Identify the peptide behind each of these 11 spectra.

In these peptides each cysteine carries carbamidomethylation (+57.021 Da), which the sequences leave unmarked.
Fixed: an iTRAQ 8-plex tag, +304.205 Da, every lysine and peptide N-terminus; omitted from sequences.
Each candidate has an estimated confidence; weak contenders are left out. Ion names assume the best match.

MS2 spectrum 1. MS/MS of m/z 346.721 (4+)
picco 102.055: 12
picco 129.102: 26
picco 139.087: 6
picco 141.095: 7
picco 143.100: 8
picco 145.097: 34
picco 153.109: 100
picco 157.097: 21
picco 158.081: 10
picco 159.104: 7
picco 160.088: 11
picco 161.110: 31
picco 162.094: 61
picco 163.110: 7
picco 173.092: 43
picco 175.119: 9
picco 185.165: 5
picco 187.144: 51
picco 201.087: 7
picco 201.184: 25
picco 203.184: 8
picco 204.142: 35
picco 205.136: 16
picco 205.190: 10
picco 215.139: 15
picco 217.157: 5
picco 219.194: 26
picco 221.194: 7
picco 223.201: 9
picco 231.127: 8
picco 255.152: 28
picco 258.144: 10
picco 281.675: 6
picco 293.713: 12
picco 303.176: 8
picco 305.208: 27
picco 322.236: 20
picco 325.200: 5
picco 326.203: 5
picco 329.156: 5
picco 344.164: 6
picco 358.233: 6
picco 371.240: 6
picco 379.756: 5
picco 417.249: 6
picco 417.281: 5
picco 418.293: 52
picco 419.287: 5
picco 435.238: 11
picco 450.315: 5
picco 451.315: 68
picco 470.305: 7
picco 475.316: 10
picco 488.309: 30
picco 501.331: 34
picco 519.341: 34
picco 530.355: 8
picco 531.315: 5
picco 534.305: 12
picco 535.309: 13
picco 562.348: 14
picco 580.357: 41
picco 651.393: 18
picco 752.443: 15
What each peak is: y1 +K = 451.315 | y2 +E = 580.357 | y3 +A = 651.393 | y3++ = 326.203 | y4 +T = 752.443 | b1 +I = 418.293 | b2 +T = 519.341 | y2-H2O = 562.348 | y2-H2O++ = 281.675 | b2-H2O = 501.331 | imm(E) = 102.055 | cleaved tag = 305.208
Potential peptides: {"ITITAEK": 0.99}
Cleavages seen: 6 of 6 | Species: Phaeodactylum tricornutum

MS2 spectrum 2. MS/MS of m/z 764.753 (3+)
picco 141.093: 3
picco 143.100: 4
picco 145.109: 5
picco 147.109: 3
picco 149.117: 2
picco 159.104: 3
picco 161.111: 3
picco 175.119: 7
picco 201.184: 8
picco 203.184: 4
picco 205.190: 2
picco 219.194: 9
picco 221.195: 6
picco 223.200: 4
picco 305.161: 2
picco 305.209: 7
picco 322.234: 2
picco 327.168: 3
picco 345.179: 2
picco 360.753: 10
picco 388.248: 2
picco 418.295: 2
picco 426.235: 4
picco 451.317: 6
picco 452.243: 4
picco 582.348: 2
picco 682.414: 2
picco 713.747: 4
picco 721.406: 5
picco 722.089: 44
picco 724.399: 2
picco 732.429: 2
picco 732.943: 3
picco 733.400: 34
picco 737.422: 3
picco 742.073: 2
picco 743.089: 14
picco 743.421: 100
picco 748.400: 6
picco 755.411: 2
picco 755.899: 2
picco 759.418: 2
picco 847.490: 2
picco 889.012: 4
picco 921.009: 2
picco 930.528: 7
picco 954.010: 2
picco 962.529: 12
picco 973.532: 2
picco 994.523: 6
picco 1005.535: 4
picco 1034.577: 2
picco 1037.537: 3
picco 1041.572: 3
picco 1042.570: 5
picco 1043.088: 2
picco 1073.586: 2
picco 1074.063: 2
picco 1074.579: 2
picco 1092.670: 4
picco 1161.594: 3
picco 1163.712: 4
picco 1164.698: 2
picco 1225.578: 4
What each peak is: y1 +K = 451.317 | y3++ +RL = 360.753 | y7 = 1092.670 | y8 +A = 1163.712 | y8++ = 582.348 | y10++ +SI = 682.414 | y11++ +T = 732.943 | y13++ +QT = 847.490 | y14++ +M[Oxidation] = 921.009 | b1 +M[Oxidation] = 452.243 | y14-CH4SO++ = 889.012 | parent-CH4SO+++ = 743.421
Potential peptides: {"M[Oxidation]M[Oxidation]QTTSIAGVTDRLK": 0.90}
Cleavages seen: 8 of 14 | Species: Phaeodactylum tricornutum

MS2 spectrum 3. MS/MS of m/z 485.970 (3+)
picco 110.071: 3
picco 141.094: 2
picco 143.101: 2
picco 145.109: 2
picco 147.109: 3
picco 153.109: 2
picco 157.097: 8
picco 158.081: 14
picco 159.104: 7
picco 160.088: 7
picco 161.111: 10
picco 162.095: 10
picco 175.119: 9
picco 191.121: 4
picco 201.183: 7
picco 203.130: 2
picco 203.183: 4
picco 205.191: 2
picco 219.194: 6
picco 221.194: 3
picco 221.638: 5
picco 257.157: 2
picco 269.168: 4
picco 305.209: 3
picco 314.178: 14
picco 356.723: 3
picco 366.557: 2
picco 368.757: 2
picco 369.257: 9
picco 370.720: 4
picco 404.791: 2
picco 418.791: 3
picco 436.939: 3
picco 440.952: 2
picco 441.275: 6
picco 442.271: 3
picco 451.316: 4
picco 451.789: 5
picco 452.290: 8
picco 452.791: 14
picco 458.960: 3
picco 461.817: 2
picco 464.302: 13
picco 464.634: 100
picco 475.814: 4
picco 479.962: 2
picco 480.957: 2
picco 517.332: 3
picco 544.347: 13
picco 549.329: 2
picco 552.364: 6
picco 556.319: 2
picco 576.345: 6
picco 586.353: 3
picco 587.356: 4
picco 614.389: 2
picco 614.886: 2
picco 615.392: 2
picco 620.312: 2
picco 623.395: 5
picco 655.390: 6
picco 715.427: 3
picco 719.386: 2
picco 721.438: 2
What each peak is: y1 +R = 175.119 | y5 = 620.312 | y6 +V = 719.386 | b1++ +K = 369.257 | b2++ +V = 418.791 | b3++ +N = 475.814 | b4++ +M[Oxidation] = 549.329 | y4-CH4SO = 442.271 | y5-CH4SO = 556.319 | parent-CH4SO+++ = 464.634 | parent-H2O+++ = 479.962 | cleaved tag = 305.209
Potential peptides: {"KVNM[Oxidation]LAR": 0.90}
Cleavages seen: 5 of 6 | Species: Phaeodactylum tricornutum

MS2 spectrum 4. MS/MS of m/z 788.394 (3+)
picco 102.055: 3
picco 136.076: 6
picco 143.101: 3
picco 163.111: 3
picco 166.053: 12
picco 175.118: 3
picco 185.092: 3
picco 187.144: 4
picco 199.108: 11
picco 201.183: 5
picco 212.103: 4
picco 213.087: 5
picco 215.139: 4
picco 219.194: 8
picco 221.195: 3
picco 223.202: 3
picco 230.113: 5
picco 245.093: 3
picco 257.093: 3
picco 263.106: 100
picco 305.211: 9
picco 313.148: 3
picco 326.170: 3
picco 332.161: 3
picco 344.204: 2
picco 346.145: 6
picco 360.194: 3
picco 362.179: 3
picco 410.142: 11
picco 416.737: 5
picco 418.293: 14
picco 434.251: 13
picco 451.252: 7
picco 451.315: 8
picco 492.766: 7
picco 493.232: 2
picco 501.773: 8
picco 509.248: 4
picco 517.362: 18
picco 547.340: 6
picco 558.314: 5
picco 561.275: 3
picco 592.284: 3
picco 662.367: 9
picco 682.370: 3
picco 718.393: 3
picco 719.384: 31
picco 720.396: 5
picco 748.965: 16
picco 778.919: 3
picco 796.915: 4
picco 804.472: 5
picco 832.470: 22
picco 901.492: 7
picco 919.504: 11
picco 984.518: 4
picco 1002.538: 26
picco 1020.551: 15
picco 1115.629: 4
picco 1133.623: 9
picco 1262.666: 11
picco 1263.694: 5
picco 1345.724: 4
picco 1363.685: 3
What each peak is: y1 +M[Oxidation] = 166.053 | y2 +P = 263.106 | y3 +M[Oxidation] = 410.142 | b1 +E = 434.251 | b2 +I = 547.340 | b3 +D = 662.367 | b4 +G = 719.384 | b5 +I = 832.470 | b6 +S = 919.504 | b7 +T = 1020.551 | b8 +I = 1133.623 | b9 +E = 1262.666 | y2-CH4SO = 199.108 | y2-H2O = 245.093 | y3-CH4SO = 346.145 | b6-H2O = 901.492 | b7-H2O = 1002.538 | b8-H2O = 1115.629 | b10-H2O = 1345.724 | a5 = 804.472 | TI-CO internal = 187.144 | TQ-H2O internal = 212.103 | TI internal = 215.139 | TQ internal = 230.113 | imm(E) = 102.055 | cleaved tag = 305.211
Potential peptides: {"EIDGISTIETQTFTLM[Oxidation]PM[Oxidation]": 0.99}
Cleavages seen: 12 of 17 | Species: Phaeodactylum tricornutum

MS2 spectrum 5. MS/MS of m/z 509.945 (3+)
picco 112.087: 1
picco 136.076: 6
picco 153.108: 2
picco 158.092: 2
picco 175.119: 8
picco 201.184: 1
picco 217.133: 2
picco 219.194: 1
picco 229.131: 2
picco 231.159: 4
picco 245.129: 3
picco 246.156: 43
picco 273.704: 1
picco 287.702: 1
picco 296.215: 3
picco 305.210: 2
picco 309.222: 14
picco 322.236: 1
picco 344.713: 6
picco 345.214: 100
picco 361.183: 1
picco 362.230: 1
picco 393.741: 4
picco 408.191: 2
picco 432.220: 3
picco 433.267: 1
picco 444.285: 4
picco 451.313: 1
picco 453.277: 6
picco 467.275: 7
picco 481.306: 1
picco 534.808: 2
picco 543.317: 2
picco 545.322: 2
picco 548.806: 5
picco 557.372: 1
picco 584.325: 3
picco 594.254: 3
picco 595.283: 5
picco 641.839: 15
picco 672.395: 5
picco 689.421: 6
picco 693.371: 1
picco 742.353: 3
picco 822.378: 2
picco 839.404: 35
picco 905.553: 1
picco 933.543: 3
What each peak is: y1 +R = 175.119 | y2 +A = 246.156 | y3 +D = 361.183 | y4 +A = 432.220 | y5 +Y = 595.283 | y6 +F = 742.353 | y7 +P = 839.404 | b1++ +R = 231.159 | b2++ +L = 287.702 | b3 +D = 689.421 | b3++ = 345.214 | b4++ +P = 393.741 | b5 +F = 933.543 | b5++ = 467.275 | b6++ +Y = 548.806 | b7++ +A = 584.325 | b8++ +D = 641.839 | y1-NH3 = 158.092 | y2-NH3 = 229.131 | y7-NH3 = 822.378 | b2-NH3 = 557.372 | b3-NH3 = 672.395 | a5 = 905.553 | PF-CO internal = 217.133 | PF internal = 245.129 | PFY internal = 408.191 | PFYAD internal = 594.254 | imm(R-NH3) = 112.087 | imm(Y) = 136.076 | cleaved tag = 305.210
Potential peptides: {"RLDPFYADAR": 0.99}
Cleavages seen: 9 of 9 | Species: Phaeodactylum tricornutum

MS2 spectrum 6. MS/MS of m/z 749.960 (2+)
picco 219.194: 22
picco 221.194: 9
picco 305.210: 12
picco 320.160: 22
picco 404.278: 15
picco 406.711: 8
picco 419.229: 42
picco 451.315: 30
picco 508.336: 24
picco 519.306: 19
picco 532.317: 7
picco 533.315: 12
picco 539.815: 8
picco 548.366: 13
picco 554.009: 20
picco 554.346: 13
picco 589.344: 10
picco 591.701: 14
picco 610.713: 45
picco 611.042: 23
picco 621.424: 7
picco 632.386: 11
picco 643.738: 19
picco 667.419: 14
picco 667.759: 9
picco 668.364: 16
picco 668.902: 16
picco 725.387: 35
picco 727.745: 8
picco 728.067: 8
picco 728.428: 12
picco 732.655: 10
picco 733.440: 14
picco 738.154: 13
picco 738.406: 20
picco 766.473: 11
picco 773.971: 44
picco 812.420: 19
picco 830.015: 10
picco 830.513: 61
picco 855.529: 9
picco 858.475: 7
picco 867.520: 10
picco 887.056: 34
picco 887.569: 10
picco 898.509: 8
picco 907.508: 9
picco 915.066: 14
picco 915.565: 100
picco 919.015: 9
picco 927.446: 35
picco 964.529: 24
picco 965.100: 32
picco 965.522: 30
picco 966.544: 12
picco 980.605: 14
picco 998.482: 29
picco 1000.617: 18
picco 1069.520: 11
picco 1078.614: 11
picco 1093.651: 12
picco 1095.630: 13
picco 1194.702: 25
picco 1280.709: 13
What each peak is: y1 +K = 451.315 | y4 +PFA = 766.473 | y5 +T = 867.520 | y6 +I = 980.605 | y7 +D = 1095.630 | b1 +V = 404.278 | b2 +D = 519.306 | b3 +I = 632.386 | b4 +T = 733.440 | y7-NH3 = 1078.614 | cleaved tag = 305.210
Potential peptides: {"VDITPFAK": 0.90}
Cleavages seen: 5 of 7 | Species: Phaeodactylum tricornutum

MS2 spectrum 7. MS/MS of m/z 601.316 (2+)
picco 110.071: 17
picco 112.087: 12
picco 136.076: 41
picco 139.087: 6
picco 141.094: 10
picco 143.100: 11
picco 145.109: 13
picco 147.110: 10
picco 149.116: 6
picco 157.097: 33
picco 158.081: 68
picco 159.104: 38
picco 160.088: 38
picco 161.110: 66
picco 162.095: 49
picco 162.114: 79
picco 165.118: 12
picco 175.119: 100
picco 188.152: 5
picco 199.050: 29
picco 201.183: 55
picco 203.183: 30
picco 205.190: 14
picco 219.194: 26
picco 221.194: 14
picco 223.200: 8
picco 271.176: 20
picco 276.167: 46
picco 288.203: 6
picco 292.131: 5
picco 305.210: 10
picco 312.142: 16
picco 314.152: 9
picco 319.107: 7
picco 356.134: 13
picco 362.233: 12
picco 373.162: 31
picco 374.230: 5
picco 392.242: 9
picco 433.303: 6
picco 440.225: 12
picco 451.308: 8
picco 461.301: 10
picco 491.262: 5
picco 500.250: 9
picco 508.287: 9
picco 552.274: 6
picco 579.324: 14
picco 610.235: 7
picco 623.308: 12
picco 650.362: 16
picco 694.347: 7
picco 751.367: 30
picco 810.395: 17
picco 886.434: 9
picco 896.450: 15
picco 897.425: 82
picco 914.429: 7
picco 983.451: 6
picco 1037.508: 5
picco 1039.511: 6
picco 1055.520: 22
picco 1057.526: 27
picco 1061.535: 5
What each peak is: y1 +R = 175.119 | y2 +I = 288.203 | y4 +GY = 508.287 | y5 +A = 579.324 | y6 +A = 650.362 | y7 +C = 810.395 | b1 +S = 392.242 | b2 +C = 552.274 | b3 +A = 623.308 | b4 +A = 694.347 | b5 +G = 751.367 | b6 +Y = 914.429 | y2-NH3 = 271.176 | y4-NH3 = 491.262 | a6 = 886.434 | AGY internal = 292.131 | imm(R-NH3) = 112.087 | imm(Y) = 136.076 | cleaved tag = 305.210
Potential peptides: {"SCAAGYIR": 0.99}
Cleavages seen: 7 of 7 | Species: Phaeodactylum tricornutum

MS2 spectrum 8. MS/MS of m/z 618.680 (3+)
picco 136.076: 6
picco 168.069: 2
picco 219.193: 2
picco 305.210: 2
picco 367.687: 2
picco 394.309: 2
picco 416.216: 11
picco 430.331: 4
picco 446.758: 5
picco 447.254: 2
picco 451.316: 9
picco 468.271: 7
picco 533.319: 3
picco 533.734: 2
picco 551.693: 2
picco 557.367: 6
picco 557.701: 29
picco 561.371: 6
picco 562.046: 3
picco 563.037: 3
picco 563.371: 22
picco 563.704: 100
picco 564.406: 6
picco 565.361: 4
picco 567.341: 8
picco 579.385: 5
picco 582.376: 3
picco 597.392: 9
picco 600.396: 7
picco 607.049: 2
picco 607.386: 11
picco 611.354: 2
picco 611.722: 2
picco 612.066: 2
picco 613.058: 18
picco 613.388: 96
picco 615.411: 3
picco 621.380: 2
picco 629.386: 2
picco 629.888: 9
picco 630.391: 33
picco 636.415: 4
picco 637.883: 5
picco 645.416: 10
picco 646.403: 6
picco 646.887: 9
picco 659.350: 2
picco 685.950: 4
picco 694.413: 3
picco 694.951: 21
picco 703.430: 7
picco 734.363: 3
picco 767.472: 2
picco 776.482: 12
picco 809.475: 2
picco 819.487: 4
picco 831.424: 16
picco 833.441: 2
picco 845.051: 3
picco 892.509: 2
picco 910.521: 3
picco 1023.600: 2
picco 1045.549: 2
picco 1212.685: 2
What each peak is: y5 = 734.363 | y5++ = 367.687 | y6 +P = 831.424 | y6++ = 416.216 | y8 +TL = 1045.549 | b2 +DI = 533.319 | b3 +L = 646.403 | b4 +Y = 809.475 | b5 +T = 910.521 | b6 +L = 1023.600 | b5-H2O = 892.509 | imm(Y) = 136.076 | cleaved tag = 305.210
Potential peptides: {"DILYTLPHFFQR": 0.90}
Cleavages seen: 6 of 11 | Species: Phaeodactylum tricornutum

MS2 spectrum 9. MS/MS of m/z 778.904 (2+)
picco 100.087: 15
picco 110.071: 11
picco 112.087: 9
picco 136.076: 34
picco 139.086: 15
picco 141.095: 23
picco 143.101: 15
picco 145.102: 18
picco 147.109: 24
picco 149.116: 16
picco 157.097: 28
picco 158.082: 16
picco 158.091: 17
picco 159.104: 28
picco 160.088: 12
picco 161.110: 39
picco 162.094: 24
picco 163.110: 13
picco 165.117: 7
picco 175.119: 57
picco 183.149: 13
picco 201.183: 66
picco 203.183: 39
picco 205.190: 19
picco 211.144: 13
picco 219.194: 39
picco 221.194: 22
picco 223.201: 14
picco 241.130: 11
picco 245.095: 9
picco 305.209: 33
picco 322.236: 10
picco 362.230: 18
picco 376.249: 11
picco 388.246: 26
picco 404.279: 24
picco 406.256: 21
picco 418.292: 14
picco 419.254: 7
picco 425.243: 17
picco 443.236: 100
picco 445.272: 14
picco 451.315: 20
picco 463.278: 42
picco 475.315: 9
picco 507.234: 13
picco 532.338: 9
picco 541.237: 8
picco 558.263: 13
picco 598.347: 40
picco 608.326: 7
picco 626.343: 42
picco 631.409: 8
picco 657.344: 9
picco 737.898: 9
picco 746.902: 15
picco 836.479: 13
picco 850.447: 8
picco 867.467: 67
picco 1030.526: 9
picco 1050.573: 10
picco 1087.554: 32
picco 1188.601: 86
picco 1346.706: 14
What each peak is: y1 +R = 175.119 | y4 +ANM[Oxidation] = 507.234 | b1 +T = 406.256 | b2 +G = 463.278 | b3 +Y = 626.343 | b5 +PL = 836.479 | b7 +VD = 1050.573 | y1-NH3 = 158.091 | y4-CH4SO = 443.236 | y5-CH4SO = 558.263 | y8-CH4SO = 867.467 | y9-CH4SO = 1030.526 | y10-CH4SO = 1087.554 | b2-H2O = 445.272 | b3-H2O = 608.326 | a3 = 598.347 | parent-CH4SO++ = 746.902 | imm(R-NH3) = 112.087 | imm(Y) = 136.076 | cleaved tag = 305.209
Potential peptides: {"TGYPLVDANM[Oxidation]R": 0.99}
Cleavages seen: 6 of 10 | Species: Phaeodactylum tricornutum

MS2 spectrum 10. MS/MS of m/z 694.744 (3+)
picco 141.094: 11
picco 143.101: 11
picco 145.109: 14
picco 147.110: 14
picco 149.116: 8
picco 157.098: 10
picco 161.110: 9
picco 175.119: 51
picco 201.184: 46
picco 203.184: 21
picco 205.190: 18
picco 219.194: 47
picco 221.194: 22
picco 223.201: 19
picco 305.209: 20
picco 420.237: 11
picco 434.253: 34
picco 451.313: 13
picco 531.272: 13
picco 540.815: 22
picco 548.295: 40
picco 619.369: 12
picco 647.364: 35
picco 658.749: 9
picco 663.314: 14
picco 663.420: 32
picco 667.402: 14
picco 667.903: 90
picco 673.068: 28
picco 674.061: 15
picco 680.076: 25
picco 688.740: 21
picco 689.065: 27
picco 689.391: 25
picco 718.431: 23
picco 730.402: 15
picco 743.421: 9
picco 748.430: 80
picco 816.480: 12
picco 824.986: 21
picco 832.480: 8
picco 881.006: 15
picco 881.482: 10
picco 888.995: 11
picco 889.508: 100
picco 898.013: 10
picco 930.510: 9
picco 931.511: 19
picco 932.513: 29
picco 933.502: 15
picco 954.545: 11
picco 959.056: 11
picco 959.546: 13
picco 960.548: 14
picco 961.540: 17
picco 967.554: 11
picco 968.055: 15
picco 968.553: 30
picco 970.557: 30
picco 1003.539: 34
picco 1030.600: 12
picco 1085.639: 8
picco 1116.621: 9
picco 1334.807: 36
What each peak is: y1 +R = 175.119 | y6 = 748.430 | y10++ = 718.431 | y12++ +NV = 824.986 | b1 +E = 434.253 | b2 +N = 548.295 | b3 +V = 647.364 | b7 = 1334.807 | b7++ = 667.903 | b10++ +PSL = 816.480 | b11++ +Y = 898.013 | b12++ +I = 954.545 | b2-NH3 = 531.272 | b4-H2O = 730.402 | b11-H2O++ = 888.995 | b11-NH3++ = 889.508 | a3 = 619.369 | parent-H2O+++ = 688.740 | parent-NH3+++ = 689.065 | cleaved tag = 305.209
Potential peptides: {"ENVTPGKPSLYIR": 0.99}
Cleavages seen: 7 of 12 | Species: Phaeodactylum tricornutum

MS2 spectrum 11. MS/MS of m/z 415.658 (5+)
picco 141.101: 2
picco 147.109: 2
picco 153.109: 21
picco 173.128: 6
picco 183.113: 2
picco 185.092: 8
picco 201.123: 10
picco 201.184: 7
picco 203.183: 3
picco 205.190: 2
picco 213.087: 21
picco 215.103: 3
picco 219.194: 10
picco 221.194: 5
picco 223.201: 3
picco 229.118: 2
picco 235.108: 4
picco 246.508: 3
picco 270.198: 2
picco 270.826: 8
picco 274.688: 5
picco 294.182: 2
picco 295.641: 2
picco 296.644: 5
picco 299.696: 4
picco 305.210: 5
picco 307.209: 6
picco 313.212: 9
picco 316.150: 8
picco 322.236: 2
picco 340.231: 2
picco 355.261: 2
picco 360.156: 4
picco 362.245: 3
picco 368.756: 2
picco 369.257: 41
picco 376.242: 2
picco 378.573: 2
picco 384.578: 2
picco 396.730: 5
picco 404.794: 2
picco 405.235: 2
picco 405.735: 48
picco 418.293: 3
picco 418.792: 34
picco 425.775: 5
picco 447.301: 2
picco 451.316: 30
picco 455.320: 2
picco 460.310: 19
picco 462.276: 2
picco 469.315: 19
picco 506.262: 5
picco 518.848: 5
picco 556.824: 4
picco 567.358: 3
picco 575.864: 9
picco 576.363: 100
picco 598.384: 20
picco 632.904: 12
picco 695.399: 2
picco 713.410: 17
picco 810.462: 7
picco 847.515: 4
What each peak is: y1 +K = 451.316 | y2 +F = 598.384 | y2++ = 299.696 | y3 +D = 713.410 | y4 +P = 810.462 | y4++ = 405.735 | y5++ +L = 462.276 | b1++ +K = 369.257 | b2++ +V = 418.792 | b3++ +T = 469.315 | b4++ +V = 518.848 | b5++ +D = 576.363 | b6++ +L = 632.904 | y3-H2O = 695.399 | y4-H2O++ = 396.730 | b3-H2O++ = 460.310 | b5-H2O++ = 567.358 | VT-CO internal = 173.128 | VT-H2O internal = 183.113 | PD-CO internal = 185.092 | VT internal = 201.123 | PD internal = 213.087 | VD internal = 215.103 | DL internal = 229.118 | TVD internal = 316.150 | PDF internal = 360.156 | cleaved tag = 305.210
Potential peptides: {"KVTVDLPDFK": 0.99}
Cleavages seen: 9 of 9 | Species: Phaeodactylum tricornutum

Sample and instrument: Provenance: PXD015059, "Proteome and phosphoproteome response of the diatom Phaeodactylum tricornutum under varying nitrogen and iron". The origin of the sample is Phaeodactylum tricornutum. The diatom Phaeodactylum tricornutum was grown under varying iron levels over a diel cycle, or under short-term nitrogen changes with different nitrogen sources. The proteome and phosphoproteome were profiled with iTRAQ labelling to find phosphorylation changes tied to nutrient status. Digestion: trypsin. These spectra were measured on LTQ Orbitrap Velos.